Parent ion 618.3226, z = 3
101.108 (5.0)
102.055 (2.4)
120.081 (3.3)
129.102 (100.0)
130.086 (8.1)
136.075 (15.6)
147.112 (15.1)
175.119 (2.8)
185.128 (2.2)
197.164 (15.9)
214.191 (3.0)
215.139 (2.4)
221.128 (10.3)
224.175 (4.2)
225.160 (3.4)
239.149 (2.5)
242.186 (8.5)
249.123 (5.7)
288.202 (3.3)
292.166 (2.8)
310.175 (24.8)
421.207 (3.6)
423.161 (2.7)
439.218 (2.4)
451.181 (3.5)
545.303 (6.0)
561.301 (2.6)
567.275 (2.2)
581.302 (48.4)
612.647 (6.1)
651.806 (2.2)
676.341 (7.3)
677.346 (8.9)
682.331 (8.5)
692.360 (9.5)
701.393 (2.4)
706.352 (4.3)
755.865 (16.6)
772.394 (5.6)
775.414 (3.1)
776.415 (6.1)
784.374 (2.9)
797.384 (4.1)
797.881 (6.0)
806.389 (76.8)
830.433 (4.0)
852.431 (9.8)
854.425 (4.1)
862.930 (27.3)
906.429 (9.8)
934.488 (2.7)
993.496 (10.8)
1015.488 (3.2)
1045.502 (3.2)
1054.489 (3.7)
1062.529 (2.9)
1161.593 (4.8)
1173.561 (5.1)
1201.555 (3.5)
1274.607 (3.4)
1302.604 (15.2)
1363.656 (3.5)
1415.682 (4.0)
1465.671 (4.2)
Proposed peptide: KITFSDVRPNQQEYK
Confidence in the match: 99%
Lower-ranked matches: none
PTMs: none | Error: -1.0 ppm | Matched intensity: 76% | Cleavages seen: 11 of 14 | Protein: Myopalladin (MYPN, Q86TC9) | Organism: Homo sapiens
Fragment ions:
a(1): 101.108
E immonium: 102.055
F immonium: 120.081
y(1)-H2O: 129.102
y(1)-NH3: 130.086
Y immonium: 136.075
y(1): 147.112
a(2): 214.191
internal-IT: 215.139
internal-TF-CO: 221.128
b(2)-H2O: 224.175
b(2)-NH3: 225.160
b(2): 242.186
internal-TF: 249.123
y(2)-H2O: 292.166
y(2): 310.175
y(3)-H2O: 421.207
y(3): 439.218
internal-TFSD: 451.181
y(4): 567.275
y(9) 2+: 581.302
precursor-NH3 3+: 612.647
y(11) 2+: 682.331
b(6): 692.360
y(12) 2+: 755.865
b(13) 2+: 772.394
y(13)-H2O 2+: 797.384
y(13)-NH3 2+: 797.881
y(13) 2+: 806.389
y(14)-NH3 2+: 854.425
y(14) 2+: 862.930
y(7): 906.429
y(8)-NH3: 1045.502
y(8): 1062.529
y(9): 1161.593
y(11): 1363.656

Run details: Species: Homo sapiens. Sample details: material: right atrium biopsy; clinical group: mitral valve regurgitation; fraction: 3. Peptides were produced with trypsin as the protease. Acquired on Q Exactive with HCD.